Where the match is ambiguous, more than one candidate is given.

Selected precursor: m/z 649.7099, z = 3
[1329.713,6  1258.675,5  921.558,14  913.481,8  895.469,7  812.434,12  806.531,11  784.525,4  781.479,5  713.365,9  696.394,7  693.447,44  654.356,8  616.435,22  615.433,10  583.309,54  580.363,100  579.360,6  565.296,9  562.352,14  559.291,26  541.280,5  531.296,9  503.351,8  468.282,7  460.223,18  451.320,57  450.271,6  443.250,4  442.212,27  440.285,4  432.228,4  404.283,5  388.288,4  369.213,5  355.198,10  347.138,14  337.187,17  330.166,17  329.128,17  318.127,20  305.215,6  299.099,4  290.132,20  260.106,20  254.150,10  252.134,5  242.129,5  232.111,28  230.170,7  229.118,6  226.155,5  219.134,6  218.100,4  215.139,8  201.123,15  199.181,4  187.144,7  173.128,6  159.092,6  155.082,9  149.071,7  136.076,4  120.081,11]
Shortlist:
- C(cam)VSLVPGVTLDLIEK(tmtpro) (99%)
PTMs: carbamidomethylation on C1 and a TMTpro tag on K15 | Mass error: -0.2 ppm | Share of listed intensity explained: 72% | Bond coverage: 12 of 14 | Protein match: Regulatory associated protein of MTOR, complex 1 (Rptor, D3ZDU2) | Species: Rattus norvegicus | Neutral mass: 1946.108 Da
Annotated peaks:
mz,ion
155.082,internal PG
173.128,internal SL-CO
187.144,internal TL-CO
201.123,internal SL
215.139,internal TL
229.118,internal LD
232.111,a2
254.150,internal VPG
260.106,b2
305.215,tag ion
329.128,b3-H2O
330.166,internal TLD
347.138,b3
355.198,internal PGVT
432.228,a4
442.212,b4-H2O
443.250,internal TLDL
451.320,y1
460.223,b4
468.282,internal PGVTL
531.296,a5
541.280,b5-H2O
559.291,b5
562.352,y2-H2O
580.363,y2
583.309,internal PGVTLD
693.447,y3
713.365,b7
806.531,y4
812.434,b8
895.469,b9-H2O
913.481,b9
921.558,y5

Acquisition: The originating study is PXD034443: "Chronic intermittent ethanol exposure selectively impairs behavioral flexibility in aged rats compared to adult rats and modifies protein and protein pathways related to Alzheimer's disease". The sample material stems from Rattus norvegicus. Protein digestion was performed with trypsin. Mass spectrometer used: Q Exactive HF.